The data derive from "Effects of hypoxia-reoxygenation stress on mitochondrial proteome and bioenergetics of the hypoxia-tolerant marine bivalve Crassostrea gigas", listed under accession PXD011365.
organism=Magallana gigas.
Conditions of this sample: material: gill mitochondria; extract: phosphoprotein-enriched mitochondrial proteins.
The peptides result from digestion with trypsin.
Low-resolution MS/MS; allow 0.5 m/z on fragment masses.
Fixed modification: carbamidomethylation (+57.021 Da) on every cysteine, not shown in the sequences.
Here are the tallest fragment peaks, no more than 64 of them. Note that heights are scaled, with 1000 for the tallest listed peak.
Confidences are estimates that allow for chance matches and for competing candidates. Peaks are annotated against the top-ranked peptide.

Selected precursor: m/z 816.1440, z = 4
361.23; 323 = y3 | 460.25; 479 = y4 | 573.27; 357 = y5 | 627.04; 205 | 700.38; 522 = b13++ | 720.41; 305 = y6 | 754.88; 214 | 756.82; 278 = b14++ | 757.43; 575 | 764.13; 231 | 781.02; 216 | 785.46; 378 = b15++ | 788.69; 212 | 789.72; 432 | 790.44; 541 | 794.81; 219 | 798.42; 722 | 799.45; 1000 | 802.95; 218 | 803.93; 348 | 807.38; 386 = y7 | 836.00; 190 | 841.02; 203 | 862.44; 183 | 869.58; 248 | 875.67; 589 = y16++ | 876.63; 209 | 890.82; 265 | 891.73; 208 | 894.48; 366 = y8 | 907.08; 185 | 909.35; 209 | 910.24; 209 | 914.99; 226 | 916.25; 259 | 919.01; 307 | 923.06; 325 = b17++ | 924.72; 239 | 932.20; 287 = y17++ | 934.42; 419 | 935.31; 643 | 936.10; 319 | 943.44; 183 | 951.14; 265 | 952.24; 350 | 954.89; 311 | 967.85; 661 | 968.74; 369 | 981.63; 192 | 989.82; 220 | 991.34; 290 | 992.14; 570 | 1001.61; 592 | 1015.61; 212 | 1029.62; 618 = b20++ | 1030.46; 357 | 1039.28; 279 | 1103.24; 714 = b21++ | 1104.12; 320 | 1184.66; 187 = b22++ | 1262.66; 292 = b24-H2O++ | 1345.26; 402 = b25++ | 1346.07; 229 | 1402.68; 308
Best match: LGEAHSQTEMSDLIGQFGVGFYSSFLVADR, probability 90%
Mods: none
Chemical formula: C145H217N37O47S
Backbone bonds with an ion: 12 of 29
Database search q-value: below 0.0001